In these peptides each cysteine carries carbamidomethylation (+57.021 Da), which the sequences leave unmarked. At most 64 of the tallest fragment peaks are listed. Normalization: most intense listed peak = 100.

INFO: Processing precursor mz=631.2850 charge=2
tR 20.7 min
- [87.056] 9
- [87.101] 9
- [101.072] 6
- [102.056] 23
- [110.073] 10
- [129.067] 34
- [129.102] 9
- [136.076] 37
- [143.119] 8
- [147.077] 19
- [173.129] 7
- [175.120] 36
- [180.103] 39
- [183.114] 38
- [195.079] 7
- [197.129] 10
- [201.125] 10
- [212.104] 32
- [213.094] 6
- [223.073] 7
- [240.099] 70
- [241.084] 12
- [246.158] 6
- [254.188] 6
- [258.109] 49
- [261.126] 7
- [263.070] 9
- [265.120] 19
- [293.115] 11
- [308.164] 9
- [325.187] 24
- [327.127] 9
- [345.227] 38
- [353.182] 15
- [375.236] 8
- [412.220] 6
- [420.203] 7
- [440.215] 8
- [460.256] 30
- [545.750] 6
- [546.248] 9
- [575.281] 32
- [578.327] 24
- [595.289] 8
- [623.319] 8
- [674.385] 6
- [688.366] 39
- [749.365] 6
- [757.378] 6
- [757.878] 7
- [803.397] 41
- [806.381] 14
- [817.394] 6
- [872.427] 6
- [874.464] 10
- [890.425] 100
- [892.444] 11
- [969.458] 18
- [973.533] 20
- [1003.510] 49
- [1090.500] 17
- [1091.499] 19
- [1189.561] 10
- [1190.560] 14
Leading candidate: YEYGTLDNMR - 0.90
Elemental formula: C54H80N14O19S; Matched intensity: 15%; Protein: Maltase-glucoamylase (MGAM, O43451); Observed mass: 1260.555 Da; Stretches of unproven order: Y1-E2, T5-D7, N8-M9
Peak assignments:
87.056	imm(N)
102.056	imm(E)
136.076	imm(Y)
175.120	y1
265.120	a2
293.115	b2
420.203	y3
749.365	y6
806.381	y7
969.458	y8
Probable co-eluting peptide: EQISDIDDAVR, charge 2, m/z 630.81; its peaks: b2 258.109, y3 345.227, y4 460.256, y5 575.281, y6 688.366, y7 803.397, y8 890.425, y9 1003.510

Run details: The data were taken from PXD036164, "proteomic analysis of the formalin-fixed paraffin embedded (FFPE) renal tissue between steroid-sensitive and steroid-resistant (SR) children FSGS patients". The sample is from Homo sapiens. The sample: material: kidney biopsy, formalin-fixed paraffin-embedded; clinical group: focal segmental glomerulosclerosis (children). The protease here was trypsin. Precursors were fragmented using HCD; instrument: Q Exactive HF.